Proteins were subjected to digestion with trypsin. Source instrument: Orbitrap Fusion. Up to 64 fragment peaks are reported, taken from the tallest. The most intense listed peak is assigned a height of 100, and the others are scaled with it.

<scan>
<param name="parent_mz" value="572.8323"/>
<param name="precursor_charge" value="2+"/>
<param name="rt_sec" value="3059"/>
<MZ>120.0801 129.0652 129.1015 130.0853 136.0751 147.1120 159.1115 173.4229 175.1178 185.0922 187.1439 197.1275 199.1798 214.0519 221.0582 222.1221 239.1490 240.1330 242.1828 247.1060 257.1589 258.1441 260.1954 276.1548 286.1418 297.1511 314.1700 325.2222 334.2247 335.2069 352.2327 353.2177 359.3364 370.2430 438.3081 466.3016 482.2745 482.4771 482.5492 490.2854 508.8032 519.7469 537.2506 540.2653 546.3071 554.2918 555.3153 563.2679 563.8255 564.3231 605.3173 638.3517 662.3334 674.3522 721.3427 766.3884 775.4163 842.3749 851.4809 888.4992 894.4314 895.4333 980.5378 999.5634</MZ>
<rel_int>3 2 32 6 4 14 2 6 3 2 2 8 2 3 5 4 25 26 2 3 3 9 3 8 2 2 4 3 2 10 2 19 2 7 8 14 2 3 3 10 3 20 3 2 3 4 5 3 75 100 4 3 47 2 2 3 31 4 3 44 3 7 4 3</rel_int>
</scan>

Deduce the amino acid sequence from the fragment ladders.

The precursor sits at m/z 572.8323 with charge 2+, so the neutral mass is 1143.650 Da.

y ions in order from the C-terminus, measured from water plus a proton (19.018):
y1 147.1120: +128.0942 = K
y2 276.1548: +129.0428 = E
y4 490.2854: +214.1306 = a mass that would fit L/I + T
y5 605.3173: +115.0319 = D
y6 662.3334: +57.0161 = G
y7 775.4163: +113.0829 = L/I
y8 888.4992: +113.0829 = L/I
What is left from the last y ion to MH+: 256.16 = a mass that would fit K + Q

Reading from the N-terminal end, the b series starts at a proton (1.007):
b2 257.1589: +256.1516 = a mass that would fit K + Q
b3 370.2430: +113.0841 = L/I

Combined: [gap 256.1516]LLGD[gap 214.1306]EK. These steps give only the mass of each gap. Any L could be I.

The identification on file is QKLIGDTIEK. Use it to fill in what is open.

256.1516 Da is QK, whose residues add up to 256.154.
214.1306 Da is TI, whose residues add up to 214.132.
The peptide's calculated mass is 1143.650 Da.

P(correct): 0.99
Peak annotations: 147.1120: y1+; 276.1548: y2+; 490.2854: y4+; 605.3173: y5+; 662.3334: y6+; 775.4163: y7+; 888.4992: y8+; 508.8032: y9++; 257.1589: b2+; 370.2430: b3+; 129.1015: y1-H2O+; 130.0853: y1-NH3+; 258.1441: y2-H2O+; 999.5634: y9-NH3+; 239.1490: b2-H2O+; 240.1330: b2-NH3+; 352.2327: b3-H2O+; 353.2177: b3-NH3+; 466.3016: b4-NH3+; 638.3517: b6-NH3+; 980.5378: b9-H2O+; 563.8255: p-H2O++; 564.3231: p-H2O++ iso1